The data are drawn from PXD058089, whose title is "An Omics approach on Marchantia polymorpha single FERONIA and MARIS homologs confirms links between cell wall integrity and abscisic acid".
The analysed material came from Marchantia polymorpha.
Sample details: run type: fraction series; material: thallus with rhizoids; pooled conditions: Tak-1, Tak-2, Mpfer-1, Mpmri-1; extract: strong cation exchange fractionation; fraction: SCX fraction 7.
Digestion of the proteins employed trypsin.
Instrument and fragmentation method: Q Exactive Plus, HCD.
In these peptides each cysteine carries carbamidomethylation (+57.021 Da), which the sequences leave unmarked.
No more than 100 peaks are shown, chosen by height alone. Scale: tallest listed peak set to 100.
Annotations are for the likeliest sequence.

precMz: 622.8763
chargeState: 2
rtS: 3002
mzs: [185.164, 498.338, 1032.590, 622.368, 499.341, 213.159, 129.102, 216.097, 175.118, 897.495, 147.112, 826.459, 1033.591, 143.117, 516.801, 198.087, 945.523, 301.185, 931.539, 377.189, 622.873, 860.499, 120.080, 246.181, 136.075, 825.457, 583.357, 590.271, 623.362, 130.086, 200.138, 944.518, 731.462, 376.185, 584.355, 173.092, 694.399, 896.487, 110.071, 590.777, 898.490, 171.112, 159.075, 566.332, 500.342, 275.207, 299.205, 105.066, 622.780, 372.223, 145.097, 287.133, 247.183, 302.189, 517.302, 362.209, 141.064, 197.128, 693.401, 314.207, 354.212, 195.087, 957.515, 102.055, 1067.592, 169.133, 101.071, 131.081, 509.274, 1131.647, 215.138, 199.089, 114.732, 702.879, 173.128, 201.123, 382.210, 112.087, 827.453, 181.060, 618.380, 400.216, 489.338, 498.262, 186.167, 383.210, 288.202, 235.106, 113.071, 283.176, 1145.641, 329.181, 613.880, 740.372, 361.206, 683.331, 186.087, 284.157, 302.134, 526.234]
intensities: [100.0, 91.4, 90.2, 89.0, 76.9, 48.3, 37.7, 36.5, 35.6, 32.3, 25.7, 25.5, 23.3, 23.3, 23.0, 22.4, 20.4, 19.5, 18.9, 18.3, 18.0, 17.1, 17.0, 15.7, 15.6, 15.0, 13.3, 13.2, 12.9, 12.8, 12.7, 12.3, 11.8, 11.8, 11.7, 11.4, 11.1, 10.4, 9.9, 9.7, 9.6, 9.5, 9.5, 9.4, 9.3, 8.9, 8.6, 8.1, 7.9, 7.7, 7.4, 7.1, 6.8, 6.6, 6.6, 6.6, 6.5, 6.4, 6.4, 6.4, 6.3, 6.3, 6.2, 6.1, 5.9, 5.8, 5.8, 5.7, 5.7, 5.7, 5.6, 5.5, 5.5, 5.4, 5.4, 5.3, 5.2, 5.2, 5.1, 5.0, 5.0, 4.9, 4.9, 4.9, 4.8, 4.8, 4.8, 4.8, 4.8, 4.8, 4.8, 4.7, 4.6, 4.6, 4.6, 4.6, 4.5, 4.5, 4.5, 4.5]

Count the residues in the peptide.
11 amino acid residues.

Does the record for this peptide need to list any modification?
The answer is no.

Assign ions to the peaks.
[(147.112, "y1 +K"), (275.207, "y2 +K"), (489.338, "y4 +TL"), (618.380, "y5 +E"), (731.462, "y6 +I"), (860.499, "y7 +E"), (931.539, "y8 +A"), (1032.590, "y9 +T"), (516.801, "y9²⁺"), (1131.647, "y10 +V"), (566.332, "y10²⁺"), (213.159, "b2 +IV"), (314.207, "b3 +T"), (129.102, "y1-H2O"), (130.086, "y1-NH3"), (185.164, "a2"), (622.873, "parent²⁺"), (302.134, "int TAE"), (102.055, "E immonium"), (186.167, "a2 M+1"), (517.302, "y9²⁺ M+1"), (1033.591, "y9 M+1")]

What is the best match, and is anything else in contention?
  IVTAEIETLKK, 99%

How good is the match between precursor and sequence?
Compared with the calculated m/z (622.8767), the error amounts to -0.6 ppm.

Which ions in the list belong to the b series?
b2 and b3.

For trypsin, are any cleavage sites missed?
The missed-cleavage count is 1, with no cut after K10.

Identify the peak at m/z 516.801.
That peak, m/z 516.801, is y9²⁺: the last 9 residues (TAEIETLKK), charge 2+.